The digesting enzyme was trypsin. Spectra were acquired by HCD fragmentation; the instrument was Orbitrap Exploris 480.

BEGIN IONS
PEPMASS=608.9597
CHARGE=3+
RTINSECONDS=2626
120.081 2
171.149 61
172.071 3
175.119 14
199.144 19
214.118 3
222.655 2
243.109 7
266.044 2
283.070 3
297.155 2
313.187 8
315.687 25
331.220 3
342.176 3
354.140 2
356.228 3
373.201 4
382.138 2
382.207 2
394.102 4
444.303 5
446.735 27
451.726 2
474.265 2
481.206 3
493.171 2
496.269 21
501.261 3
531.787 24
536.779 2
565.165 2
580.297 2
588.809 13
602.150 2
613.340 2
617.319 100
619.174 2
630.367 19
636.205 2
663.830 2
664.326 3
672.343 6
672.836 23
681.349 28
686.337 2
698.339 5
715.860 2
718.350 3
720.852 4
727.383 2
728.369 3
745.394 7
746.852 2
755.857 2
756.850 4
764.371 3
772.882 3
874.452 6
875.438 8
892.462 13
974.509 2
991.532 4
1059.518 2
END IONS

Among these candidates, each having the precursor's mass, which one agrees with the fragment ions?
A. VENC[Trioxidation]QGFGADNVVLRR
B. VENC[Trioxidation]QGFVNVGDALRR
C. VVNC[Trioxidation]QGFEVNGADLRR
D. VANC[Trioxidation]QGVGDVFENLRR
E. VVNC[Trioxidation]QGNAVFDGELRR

The answer is E. Series b and y, matched ions: 4 for A, 6 for B, 12 for C, 4 for D and 19 for E.

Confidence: 90%
Annotated peaks: y11^2 = 617.32; a2 = 171.15; y12^2 = 681.35; y7^2 = 446.74; y5^2 = 315.69; y9^2 = 531.79; y12-17^2 = 672.84; y8^2 = 496.27; y5 = 630.37; b2 = 199.14; y1 = 175.12; y10^2 = 588.81; y7 = 892.46; y7-17 = 875.44; b3 = 313.19; y6 = 745.39; int(GNA) = 243.11; y7-18 = 874.45; y12-18^2 = 672.34; y3 = 444.30; y13^2 = 756.85; y6^2 = 373.20; int(NC[Trioxidation]Q) = 394.10; y8 = 991.53; y6-17 = 728.37; int(GN) = 172.07; int(VN) = 214.12; y2 = 331.22; int(GNAV) = 342.18; y8-17 = 974.51; int(NC[Trioxidation]) = 266.04; y3^2 = 222.66; immonium F = 120.08; y5-17 = 613.34; y6-18 = 727.38; int(VNC[Trioxidation]Q) = 493.17; y10-17^2 = 580.30